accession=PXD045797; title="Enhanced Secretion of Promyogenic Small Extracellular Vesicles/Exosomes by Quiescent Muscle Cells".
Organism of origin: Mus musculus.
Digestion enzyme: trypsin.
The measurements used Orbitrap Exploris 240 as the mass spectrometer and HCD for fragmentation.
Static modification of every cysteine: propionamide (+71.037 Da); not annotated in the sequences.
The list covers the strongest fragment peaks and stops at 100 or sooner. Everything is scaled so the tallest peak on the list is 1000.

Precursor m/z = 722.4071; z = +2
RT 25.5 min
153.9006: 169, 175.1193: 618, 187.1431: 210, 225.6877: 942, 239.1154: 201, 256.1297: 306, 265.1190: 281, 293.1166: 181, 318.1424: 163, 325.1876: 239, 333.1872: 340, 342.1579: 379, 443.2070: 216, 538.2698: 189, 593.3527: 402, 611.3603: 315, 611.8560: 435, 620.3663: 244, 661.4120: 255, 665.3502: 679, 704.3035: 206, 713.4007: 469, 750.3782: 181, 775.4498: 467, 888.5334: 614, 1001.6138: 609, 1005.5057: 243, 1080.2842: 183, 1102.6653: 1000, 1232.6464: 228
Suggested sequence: FGHTLINPLLYR (high)
Mods: none
Formula: C69H106N18O16
Monoisotopic mass: 1442.8034 Da
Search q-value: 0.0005
From protein: Peroxidasin homolog (Pxdn, Q3UQ28)
Position in protein: 1069-1080
Organism: Mus musculus
Neutral mass: 1442.800 Da
Residues the ladder does not order: F1-G2, P8-Y11
Peaks accounted for:
175.1193  y1 +R
661.4120  y5
775.4498  y6 +N
888.5334  y7 +I
1001.6138  y8 +L
1102.6653  y9 +T
620.3663  y10 2+ +H
342.1579  b3 +FGH
443.2070  b4 +T
611.3603  y10-H2O 2+
611.8560  y10-NH3 2+
713.4007  p-H2O 2+
239.1154  int(HT)
325.1876  int(INP)